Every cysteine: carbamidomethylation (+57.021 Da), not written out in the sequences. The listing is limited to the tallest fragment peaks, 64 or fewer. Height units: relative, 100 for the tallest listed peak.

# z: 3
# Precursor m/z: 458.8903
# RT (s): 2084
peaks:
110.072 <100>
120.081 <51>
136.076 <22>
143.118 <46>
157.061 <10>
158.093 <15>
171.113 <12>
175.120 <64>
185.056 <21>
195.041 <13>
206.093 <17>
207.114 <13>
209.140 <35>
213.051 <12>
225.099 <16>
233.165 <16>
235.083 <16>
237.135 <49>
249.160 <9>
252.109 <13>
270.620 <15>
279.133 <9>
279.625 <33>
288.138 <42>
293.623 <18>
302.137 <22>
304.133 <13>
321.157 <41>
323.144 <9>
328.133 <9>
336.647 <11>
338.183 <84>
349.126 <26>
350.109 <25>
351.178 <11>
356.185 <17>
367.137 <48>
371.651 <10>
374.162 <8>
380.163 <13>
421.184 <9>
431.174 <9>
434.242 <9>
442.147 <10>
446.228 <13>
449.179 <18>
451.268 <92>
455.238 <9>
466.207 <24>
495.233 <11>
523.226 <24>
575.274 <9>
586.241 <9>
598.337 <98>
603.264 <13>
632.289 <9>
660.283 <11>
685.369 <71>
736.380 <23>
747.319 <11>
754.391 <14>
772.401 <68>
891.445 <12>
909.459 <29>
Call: DNHVHSSFIYR, confident
Modified residues: none | Chemical formula: C61H87N19O18 | Theoretical neutral mass: 1373.6476 Da | Precursor mass error: +1.0 ppm | Intensity explained: 72% | Backbone bonds with an ion: 8 of 10 | Taxon: Homo sapiens | Order taken from the database: D1-H3
What each peak is: 175.12: y1, 338.18: y2, 451.27: y3, 598.34: y4, 685.37: y5, 772.40: y6, 909.46: y7, 455.24: y7(2+), 367.14: b3, 466.21: b4, 603.26: b5, 302.14: b5(2+), 158.09: y1-17, 321.16: y2-17, 434.24: y3-17, 754.39: y6-18, 891.45: y7-18, 446.23: y7-18(2+), 213.05: b2-17, 349.13: b3-18, 350.11: b3-17, 449.18: b4-17, 586.24: b5-17, 293.62: b5-17(2+), 336.65: b6-18(2+), 380.16: b7-18(2+), 575.27: a5, 209.14: internal HV-28, 225.10: internal HS, 237.14: internal HV, 252.11: internal NH, 351.18: internal NHV, 110.07: Imm-H, 120.08: Imm-F, 136.08: Imm-Y

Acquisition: The sample analysed here came from Homo sapiens. Spectra were acquired by HCD fragmentation.